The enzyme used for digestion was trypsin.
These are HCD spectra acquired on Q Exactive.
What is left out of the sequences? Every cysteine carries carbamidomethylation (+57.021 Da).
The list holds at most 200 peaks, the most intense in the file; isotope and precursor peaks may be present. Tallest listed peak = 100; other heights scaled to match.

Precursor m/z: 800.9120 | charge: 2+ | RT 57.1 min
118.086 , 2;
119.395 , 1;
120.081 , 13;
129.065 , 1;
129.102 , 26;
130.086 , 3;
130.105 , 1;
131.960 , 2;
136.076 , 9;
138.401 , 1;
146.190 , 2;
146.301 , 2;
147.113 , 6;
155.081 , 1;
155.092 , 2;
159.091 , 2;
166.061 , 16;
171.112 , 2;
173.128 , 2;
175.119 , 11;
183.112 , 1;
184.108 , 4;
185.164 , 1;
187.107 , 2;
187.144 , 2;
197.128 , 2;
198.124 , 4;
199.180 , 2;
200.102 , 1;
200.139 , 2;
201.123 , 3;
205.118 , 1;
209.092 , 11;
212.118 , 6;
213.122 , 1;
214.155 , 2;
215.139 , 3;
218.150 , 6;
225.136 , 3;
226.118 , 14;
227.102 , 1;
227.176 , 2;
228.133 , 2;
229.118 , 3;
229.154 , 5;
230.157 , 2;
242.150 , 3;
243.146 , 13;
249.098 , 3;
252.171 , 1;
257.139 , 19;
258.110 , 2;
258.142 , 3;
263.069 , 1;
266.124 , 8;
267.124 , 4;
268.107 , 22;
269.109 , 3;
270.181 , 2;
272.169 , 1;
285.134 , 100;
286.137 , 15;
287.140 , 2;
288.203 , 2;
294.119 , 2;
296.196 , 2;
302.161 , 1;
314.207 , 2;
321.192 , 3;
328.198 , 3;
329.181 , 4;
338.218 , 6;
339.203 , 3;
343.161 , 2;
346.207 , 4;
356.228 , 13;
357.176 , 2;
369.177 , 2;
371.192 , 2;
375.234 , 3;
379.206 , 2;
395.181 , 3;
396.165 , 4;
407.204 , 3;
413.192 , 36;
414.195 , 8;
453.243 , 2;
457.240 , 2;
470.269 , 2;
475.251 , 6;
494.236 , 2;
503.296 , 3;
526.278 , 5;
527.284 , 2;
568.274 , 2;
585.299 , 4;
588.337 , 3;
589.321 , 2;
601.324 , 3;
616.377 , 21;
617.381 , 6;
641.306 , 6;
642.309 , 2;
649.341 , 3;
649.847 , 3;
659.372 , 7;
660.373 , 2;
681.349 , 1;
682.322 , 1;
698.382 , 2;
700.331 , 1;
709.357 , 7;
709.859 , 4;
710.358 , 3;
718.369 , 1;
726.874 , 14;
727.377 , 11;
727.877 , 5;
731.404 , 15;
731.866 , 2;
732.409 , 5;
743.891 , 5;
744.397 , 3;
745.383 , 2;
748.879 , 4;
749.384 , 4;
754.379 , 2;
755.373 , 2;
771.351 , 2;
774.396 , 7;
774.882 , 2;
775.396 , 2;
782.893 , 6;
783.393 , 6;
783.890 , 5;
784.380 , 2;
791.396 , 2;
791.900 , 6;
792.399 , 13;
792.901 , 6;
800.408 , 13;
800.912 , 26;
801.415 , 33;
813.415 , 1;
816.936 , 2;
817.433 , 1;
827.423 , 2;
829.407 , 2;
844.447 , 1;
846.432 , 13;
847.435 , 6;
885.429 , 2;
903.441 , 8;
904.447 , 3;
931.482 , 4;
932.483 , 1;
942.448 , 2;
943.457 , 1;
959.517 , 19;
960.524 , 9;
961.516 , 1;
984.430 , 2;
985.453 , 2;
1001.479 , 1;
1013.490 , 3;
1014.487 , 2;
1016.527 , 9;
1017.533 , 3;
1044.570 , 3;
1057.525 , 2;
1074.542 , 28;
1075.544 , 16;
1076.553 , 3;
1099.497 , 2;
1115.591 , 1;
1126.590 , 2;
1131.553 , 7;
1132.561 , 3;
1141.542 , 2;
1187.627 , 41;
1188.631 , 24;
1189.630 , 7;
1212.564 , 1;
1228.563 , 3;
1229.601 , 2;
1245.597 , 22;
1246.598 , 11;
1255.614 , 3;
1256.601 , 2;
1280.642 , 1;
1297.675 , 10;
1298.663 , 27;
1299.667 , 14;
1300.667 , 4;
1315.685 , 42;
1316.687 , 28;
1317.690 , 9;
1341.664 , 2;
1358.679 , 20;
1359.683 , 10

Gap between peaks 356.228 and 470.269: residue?
The gap amounts to 114.041; the matching residue is asparagine (N) at residue mass 114.043.

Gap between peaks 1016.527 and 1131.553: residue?
Observed 115.026, residue mass 115.027, matched to aspartate (D).

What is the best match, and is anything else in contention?
NKLNDLEDALQ[Deamidated]QAK
Reliability: 99%
Lower-ranked matches: none

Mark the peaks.
  129.102 y1-H2O
  130.086 y1-NH3
  130.105 y1-H2O 13C
  147.113 y1
  200.139 y2-H2O
  201.123 y2-NH3
  218.150 y2
  225.136 b2-H2O
  226.118 b2-NH3
  243.146 b2
  328.198 y3-H2O
  329.181 y3-NH3
  338.218 b3-H2O
  339.203 b3-NH3
  343.161 internal LND
  346.207 y3
  356.228 b3
  371.192 internal LQ[Deamidated]Q
  453.243 b4-NH3
  457.240 y4-H2O
  470.269 b4
  475.251 y4
  568.274 b5-NH3
  585.299 b5
  588.337 y5
  659.372 y6
  660.373 y6 13C
  698.382 b6
  743.891 y13 2+
  744.397 y13 2+ 13C
  774.396 y7
  775.396 y7 13C
  791.900 prec-H2O 2+
  792.399 prec-NH3 2+
  792.901 prec-NH3 2+ 13C
  800.912 prec 2+
  801.415 prec 2+ 13C
  827.423 b7
  885.429 y8-H2O
  903.441 y8
  904.447 y8 13C
  942.448 b8
  943.457 b8 13C
  1013.490 b9
  1014.487 b9 13C
  1016.527 y9
  1017.533 y9 13C
  1131.553 y10
  1132.561 y10 13C
  1228.563 y11-NH3
  1245.597 y11
  1246.598 y11 13C
  1255.614 b11
  1341.664 y12-NH3
  1358.679 y12
  1359.683 y12 13C

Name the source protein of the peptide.
Keratin, type II cytoskeletal 1 (KRT1, P04264), residues 442 to 455.

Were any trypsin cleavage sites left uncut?
Number missed: 1, directly after K2.

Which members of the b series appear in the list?
b2, b3, b4, b5, b6, b7, b8, b9 and b11.